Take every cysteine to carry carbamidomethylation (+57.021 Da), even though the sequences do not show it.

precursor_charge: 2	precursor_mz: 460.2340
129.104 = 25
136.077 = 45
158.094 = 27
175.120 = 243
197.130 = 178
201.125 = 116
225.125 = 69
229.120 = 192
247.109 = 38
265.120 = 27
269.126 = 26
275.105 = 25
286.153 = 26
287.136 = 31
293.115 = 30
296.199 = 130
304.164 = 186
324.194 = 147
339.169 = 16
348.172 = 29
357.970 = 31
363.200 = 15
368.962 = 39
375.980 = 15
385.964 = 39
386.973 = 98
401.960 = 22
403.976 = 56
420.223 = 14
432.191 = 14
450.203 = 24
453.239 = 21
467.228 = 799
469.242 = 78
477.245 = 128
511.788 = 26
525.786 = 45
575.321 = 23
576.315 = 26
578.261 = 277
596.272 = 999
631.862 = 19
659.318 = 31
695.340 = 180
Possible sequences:
* [-17.0265]-QLVEYER [0.99]
Modifications: cyclisation to pyroglutamate on the N-terminus; Molecular formula: C41H62N10O14; Calculated monoisotopic mass: 918.4447 Da; Cleavages seen: 5 of 6; Taxon: Homo sapiens; Measured neutral mass: 918.453 Da
Marked peaks: 136.077 -> imm(Y); 158.094 -> y1-NH3; 175.120 -> y1; 197.130 -> a2; 201.125 -> internal VE-CO; 225.125 -> b2; 229.120 -> internal VE; 265.120 -> internal EY-CO; 275.105 -> internal EY-H2O; 286.153 -> y2-H2O; 287.136 -> y2-NH3; 293.115 -> internal EY; 296.199 -> a3; 304.164 -> y2; 324.194 -> b3; 339.169 -> y5-H2O^2+; 348.172 -> y5^2+; 450.203 -> y3-NH3; 453.239 -> b4; 467.228 -> y3; 578.261 -> y4-H2O; 596.272 -> y4; 695.340 -> y5

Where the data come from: The sample derives from Homo sapiens. Digestion of the proteins employed trypsin. Note that fragmentation was by HCD.